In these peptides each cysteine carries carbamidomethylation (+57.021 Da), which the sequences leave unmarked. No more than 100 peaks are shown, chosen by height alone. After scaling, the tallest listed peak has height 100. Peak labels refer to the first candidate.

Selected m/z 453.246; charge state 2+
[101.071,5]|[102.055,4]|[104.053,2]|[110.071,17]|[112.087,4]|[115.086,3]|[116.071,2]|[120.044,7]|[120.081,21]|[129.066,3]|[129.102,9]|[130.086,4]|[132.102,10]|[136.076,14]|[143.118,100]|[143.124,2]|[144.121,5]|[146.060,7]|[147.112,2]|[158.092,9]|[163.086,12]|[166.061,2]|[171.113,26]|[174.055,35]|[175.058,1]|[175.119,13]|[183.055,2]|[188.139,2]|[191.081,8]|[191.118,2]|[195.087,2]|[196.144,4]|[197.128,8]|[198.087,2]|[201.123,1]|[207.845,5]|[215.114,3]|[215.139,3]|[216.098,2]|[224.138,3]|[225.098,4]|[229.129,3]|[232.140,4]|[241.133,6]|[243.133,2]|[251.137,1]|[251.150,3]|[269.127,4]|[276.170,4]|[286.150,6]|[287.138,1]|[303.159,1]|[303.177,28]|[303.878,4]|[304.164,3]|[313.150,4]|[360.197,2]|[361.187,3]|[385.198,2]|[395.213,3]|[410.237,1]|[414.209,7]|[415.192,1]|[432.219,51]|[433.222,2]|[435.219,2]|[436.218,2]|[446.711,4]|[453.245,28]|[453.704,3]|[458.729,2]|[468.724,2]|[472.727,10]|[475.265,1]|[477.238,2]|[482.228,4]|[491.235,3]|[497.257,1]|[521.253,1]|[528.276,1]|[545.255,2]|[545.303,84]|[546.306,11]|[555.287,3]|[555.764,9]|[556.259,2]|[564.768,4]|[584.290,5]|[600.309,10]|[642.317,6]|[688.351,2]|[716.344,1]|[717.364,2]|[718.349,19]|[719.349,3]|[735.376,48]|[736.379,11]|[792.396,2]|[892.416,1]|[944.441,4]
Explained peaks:
y1 +R	175.119
y2 +G	232.140
y3 +A	303.177
y4 +E	432.219
y5 +L	545.303
y6 +W(kyn)	735.376
b2 +GI	171.113
b3 +W(kyn)	361.187
y1-NH3	158.092
y2-NH3	215.114
y3-NH3	286.150
y4-H2O	414.209
y4-NH3	415.192
y5-NH3	528.276
y6-H2O	717.364
y6-NH3	718.349
a2	143.118
p²⁺	453.245
internal-AG-CO	101.071
internal-AG	129.066
internal-LE-CO	215.139
internal-LE	243.133
internal-IW(kyn)-CO	276.170
internal-IW(kyn)	304.164
Imm-E	102.055
Imm-R-NH3	112.087
a2+i	144.121
y4+i	433.222
y5+i	546.306
y6-NH3+i	719.349
y6+i	736.379
Possible sequences:
1. GIW(kyn)LEAGR: 0.90
PTMs: oxidation to kynurenine on W3; Elemental formula: C40H64N12O12; Explained intensity: 61%; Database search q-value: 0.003; From protein: Talin-2 (TLN2, Q9Y4G6); Residues: 61-68; Taxon: Homo sapiens; Residues whose order the peaks leave open: G1-I2

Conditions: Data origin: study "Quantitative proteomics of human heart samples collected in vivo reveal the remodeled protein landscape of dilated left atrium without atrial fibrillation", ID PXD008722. The sample material stems from Homo sapiens. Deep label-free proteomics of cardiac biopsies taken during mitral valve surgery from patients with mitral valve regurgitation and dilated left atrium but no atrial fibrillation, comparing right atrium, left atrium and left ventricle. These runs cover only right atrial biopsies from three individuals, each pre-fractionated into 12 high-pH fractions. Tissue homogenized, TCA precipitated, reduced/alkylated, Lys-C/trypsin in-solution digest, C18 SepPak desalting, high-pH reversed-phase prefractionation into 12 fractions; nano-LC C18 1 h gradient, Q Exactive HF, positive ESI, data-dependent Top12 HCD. Recorded for this sample: material: right atrium biopsy; clinical group: mitral valve regurgitation; fraction: 4. Proteins were cut into peptides with trypsin. MS/MS fragmentation: HCD.